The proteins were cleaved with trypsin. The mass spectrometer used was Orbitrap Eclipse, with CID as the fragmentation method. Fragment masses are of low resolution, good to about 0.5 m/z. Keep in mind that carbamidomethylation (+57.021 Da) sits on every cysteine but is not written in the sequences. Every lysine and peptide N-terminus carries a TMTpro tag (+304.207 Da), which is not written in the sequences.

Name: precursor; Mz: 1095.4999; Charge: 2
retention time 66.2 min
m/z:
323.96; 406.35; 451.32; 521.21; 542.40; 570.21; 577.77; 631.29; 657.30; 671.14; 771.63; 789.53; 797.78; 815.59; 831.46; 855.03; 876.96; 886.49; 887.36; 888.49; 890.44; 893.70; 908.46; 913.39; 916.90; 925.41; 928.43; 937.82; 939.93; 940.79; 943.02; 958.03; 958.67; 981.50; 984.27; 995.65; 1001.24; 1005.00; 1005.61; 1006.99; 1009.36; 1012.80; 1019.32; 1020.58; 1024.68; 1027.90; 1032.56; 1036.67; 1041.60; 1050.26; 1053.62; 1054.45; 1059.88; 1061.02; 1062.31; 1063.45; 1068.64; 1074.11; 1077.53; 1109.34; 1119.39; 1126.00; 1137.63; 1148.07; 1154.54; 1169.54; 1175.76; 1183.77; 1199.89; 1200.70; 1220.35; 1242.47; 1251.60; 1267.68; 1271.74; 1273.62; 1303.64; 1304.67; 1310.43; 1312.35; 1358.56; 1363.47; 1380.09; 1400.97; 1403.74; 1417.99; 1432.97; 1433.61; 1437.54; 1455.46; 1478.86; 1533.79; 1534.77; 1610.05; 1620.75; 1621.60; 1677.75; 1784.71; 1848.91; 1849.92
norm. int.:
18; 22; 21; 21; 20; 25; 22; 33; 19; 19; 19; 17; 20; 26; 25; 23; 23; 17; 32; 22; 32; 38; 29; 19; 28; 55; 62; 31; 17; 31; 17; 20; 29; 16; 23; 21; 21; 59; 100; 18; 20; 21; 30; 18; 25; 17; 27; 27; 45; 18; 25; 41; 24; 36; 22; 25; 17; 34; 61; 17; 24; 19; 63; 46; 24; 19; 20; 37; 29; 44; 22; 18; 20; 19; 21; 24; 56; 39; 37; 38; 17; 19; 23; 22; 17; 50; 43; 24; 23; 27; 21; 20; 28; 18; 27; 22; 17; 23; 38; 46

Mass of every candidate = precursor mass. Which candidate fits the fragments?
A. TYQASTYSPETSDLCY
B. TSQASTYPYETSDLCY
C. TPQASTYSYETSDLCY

Option C: TPQASTYSYETSDLCY.

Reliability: near certain
Peak labels: b_1 = 406.35; y_4 = 570.21; b_3 = 631.29; y_5 = 657.30; b_5 = 789.53; y_7 = 887.36; y_7 M+1 = 888.49; b_6 = 890.44; b_7-17 = 1036.67; y_8 = 1050.26; b_7 = 1053.62; y_9-18 = 1119.39; y_9 = 1137.63; b_9 = 1303.64; b_9 M+1 = 1304.67; b_11 = 1533.79; b_12 = 1620.75; b_12 M+1 = 1621.60; y_15 = 1784.71; b_14 = 1848.91; b_14 M+1 = 1849.92